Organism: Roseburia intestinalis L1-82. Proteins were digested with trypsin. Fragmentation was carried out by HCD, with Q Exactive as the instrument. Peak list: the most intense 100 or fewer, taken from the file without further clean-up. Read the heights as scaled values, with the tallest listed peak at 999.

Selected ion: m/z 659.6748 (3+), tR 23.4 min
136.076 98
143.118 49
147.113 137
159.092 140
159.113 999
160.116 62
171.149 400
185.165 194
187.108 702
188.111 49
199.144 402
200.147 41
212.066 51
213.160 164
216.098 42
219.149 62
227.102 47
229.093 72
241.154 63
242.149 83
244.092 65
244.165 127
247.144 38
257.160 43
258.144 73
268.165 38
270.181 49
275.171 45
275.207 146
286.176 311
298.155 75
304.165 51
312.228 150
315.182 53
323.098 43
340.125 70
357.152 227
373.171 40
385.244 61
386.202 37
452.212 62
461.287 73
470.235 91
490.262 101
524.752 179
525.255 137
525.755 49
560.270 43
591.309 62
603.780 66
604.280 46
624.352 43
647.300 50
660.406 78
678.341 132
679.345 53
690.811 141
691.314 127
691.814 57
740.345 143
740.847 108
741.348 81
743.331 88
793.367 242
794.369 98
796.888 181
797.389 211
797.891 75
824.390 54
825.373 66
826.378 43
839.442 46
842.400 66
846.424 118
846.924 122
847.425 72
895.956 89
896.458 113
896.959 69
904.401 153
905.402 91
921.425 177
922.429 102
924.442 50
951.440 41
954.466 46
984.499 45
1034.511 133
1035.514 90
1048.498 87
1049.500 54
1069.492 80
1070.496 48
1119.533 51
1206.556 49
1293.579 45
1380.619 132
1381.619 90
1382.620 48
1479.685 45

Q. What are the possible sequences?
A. SVVVLVSSHDDNTYWKK [99%]

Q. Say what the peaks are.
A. y1 = 147.113; y2 = 275.207; y3 = 461.287; y4 = 624.352; y6 = 839.442; y7 = 954.466; y8 = 1069.492; y9 = 1206.556; y9 2+ = 603.780; y10 = 1293.579; y10 2+ = 647.300; y11 = 1380.619; y11 2+ = 690.811; y12 = 1479.685; y12 2+ = 740.345; y13 2+ = 796.888; y14 2+ = 846.424; y15 2+ = 895.956; b2 = 187.108; b3 = 286.176; b4 = 385.244; y4-NH3 2+ = 304.165; b3-H2O = 268.165; a2 = 159.113; internal VV-CO = 171.149; internal VL-CO = 185.165; internal VV = 199.144; internal VL = 213.160; internal NT = 216.098; internal VVL = 312.228; internal WK = 315.182; internal SHD = 340.125; immonium Y = 136.076; immonium W = 159.092; a2 isotope = 160.116; b2 isotope = 188.111; internal VV isotope = 200.147; y9 2+ isotope = 604.280; y11 2+ isotope = 691.314; y11 2+ 2nd isotope = 691.814; y12 2+ isotope = 740.847; y12 2+ 2nd isotope = 741.348; y13 2+ isotope = 797.389; y13 2+ 2nd isotope = 797.891; y14 2+ isotope = 846.924; y14 2+ 2nd isotope = 847.425; y15 2+ isotope = 896.458; y15 2+ 2nd isotope = 896.959; y8 isotope = 1070.496; y11 isotope = 1381.619; y11 2nd isotope = 1382.620

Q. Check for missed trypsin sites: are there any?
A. After K16; 1 in total.

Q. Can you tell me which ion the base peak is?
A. The identity of the m/z 159.113 peak is a2: the first 2 residues (SV), charge 1+, minus CO.

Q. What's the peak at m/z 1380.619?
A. m/z 1380.619 corresponds to y11, i.e. the last 11 residues (SSHDDNTYWKK), charge 1+.